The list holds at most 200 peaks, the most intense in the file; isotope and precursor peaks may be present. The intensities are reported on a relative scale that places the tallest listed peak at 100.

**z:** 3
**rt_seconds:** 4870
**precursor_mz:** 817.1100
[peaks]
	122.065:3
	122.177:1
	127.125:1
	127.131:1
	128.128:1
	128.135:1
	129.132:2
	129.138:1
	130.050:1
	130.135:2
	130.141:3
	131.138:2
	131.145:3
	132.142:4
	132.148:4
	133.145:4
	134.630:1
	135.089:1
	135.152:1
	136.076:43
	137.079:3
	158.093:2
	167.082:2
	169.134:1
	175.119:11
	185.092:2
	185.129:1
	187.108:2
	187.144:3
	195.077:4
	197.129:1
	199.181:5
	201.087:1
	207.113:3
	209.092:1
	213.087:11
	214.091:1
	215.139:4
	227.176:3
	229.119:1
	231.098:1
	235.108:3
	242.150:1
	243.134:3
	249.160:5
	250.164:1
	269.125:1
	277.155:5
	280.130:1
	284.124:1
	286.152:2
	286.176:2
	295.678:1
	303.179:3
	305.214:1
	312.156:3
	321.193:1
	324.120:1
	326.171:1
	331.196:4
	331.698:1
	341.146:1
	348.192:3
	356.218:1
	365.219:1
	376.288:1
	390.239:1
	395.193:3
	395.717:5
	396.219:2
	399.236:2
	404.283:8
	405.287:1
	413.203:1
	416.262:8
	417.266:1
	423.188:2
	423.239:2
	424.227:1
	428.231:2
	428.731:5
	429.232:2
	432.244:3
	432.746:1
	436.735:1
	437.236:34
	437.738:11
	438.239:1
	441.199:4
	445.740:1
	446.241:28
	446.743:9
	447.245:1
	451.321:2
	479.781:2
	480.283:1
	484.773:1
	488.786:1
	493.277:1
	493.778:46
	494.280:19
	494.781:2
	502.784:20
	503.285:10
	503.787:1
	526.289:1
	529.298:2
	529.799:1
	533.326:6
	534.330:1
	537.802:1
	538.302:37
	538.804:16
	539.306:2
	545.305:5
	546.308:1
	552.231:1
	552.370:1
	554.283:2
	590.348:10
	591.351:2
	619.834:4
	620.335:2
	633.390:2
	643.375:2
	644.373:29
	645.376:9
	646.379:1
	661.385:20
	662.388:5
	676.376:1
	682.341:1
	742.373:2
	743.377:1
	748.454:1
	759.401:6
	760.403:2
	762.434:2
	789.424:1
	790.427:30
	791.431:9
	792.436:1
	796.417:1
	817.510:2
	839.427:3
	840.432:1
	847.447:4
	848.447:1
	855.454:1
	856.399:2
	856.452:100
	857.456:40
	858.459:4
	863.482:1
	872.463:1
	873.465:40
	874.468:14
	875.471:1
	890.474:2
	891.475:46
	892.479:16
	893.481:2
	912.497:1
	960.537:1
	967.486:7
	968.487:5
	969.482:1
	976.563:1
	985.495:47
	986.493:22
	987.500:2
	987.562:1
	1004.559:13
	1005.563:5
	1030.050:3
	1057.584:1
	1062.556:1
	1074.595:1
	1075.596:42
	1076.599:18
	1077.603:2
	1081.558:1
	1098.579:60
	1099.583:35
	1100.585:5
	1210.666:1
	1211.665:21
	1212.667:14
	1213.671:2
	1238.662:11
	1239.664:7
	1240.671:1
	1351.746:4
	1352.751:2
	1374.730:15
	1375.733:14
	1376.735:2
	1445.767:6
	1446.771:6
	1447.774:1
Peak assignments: 175.12 -> y1 +R | 303.18 -> y2 +Q | 416.26 -> y3 +L | 545.31 -> y4 +E | 644.37 -> y5 +V | 759.40 -> y6 +D | 856.45 -> y7 +P | 428.73 -> y7²⁺ | 985.50 -> y8 +E | 1098.58 -> y9 +I | 1211.67 -> y10 +L | 1374.73 -> y11 +Y | 1445.77 -> y12 +A | 404.28 -> b1 +[TMTpro]-V | 533.33 -> b2 +E | 590.35 -> b3 +G | 661.39 -> b4 +A | 790.43 -> b5 +E | 891.48 -> b6 +T | 1004.56 -> b7 +L | 1075.60 -> b8 +A | 1238.66 -> b9 +Y | 1351.75 -> b10 +L | 158.09 -> y1-NH3 | 286.15 -> y2-NH3 | 399.24 -> y3-NH3 | 742.37 -> y6-NH3 | 839.43 -> y7-NH3 | 967.49 -> y8-H2O | 1081.56 -> y9-NH3 | 643.38 -> b4-H2O | 873.47 -> b6-H2O | 1057.58 -> b8-H2O | 376.29 -> a1 | 633.39 -> a4 | 762.43 -> a5 | 863.48 -> a6 | 976.56 -> a7 | 1210.67 -> a9 | 185.09 -> PD-CO internal | 185.13 -> LA internal | 187.14 -> TL-CO internal | 197.13 -> TL-H2O internal | 199.18 -> LI-CO internal | 201.09 -> AE internal | 207.11 -> AY-CO internal | 213.09 -> PD internal | 215.14 -> TL internal | 227.18 -> LI internal | 229.12 -> VE internal | 231.10 -> ET internal | 235.11 -> AY internal | 242.15 -> LQ internal | 243.13 -> IE internal | 249.16 -> YL-CO internal | 277.16 -> YL internal | 286.18 -> TLA internal | 312.16 -> PDV internal | 348.19 -> LAY internal | 356.22 -> LIE internal | 390.24 -> YLI internal | 441.20 -> EPDV internal | 554.28 -> PDVEL internal | 682.34 -> PDVELQ internal | 136.08 -> imm Y | 305.21 -> whole tag | 127.13 -> reporter ion | 127.13 -> reporter ion | 128.13 -> reporter ion | 128.14 -> reporter ion | 129.13 -> reporter ion | 129.14 -> reporter ion | 130.14 -> reporter ion | 130.14 -> reporter ion | 131.14 -> reporter ion | 131.15 -> reporter ion | 132.14 -> reporter ion | 132.15 -> reporter ion | 133.15 -> reporter ion | 135.15 -> reporter ion | 137.08 -> imm Y isotope | 214.09 -> PD internal isotope | 250.16 -> YL-CO internal isotope | 405.29 -> b1 isotope | 417.27 -> y3 isotope | 429.23 -> y7²⁺ isotope | 534.33 -> b2 isotope | 546.31 -> y4 isotope | 591.35 -> b3 isotope | 645.38 -> y5 isotope | 646.38 -> y5 2nd isotope | 662.39 -> b4 isotope | 743.38 -> y6-NH3 isotope | 760.40 -> y6 isotope | 791.43 -> b5 isotope | 792.44 -> b5 2nd isotope | 840.43 -> y7-NH3 isotope | 857.46 -> y7 isotope | 858.46 -> y7 2nd isotope | 874.47 -> b6-H2O isotope | 875.47 -> b6-H2O 2nd isotope | 892.48 -> b6 isotope | 893.48 -> b6 2nd isotope | 968.49 -> y8-H2O isotope | 969.48 -> y8-H2O 2nd isotope | 986.49 -> y8 isotope | 987.50 -> y8 2nd isotope | 1005.56 -> b7 isotope | 1076.60 -> b8 isotope | 1077.60 -> b8 2nd isotope | 1099.58 -> y9 isotope | 1100.59 -> y9 2nd isotope | 1212.67 -> y10 isotope | 1213.67 -> y10 2nd isotope | 1239.66 -> b9 isotope | 1240.67 -> b9 2nd isotope | 1352.75 -> b10 isotope | 1375.73 -> y11 isotope | 1376.74 -> y11 2nd isotope | 1446.77 -> y12 isotope | 1447.77 -> y12 2nd isotope
Proposed sequence: [TMTpro]-VEGAETLAYLIEPDVELQR
Certainty: very high
Other contenders: none close
Mods: a TMTpro tag on the N-terminus
Chemical formula: C103[13C]7H178N24[15N]2O36
Precursor neutral mass: 2448.308 Da
Order not fixed by the main ion series: none

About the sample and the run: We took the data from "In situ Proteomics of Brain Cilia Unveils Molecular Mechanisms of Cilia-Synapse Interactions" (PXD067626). The sample was prepared from Mus musculus. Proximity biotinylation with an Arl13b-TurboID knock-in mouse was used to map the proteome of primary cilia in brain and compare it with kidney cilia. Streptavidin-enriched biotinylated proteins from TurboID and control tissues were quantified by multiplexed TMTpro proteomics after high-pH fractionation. Conditions of this sample: extract: streptavidin-enriched biotinylated proteins; fraction: fraction 4. Enzyme used for proteolysis: trypsin. Spectra were acquired by HCD fragmentation.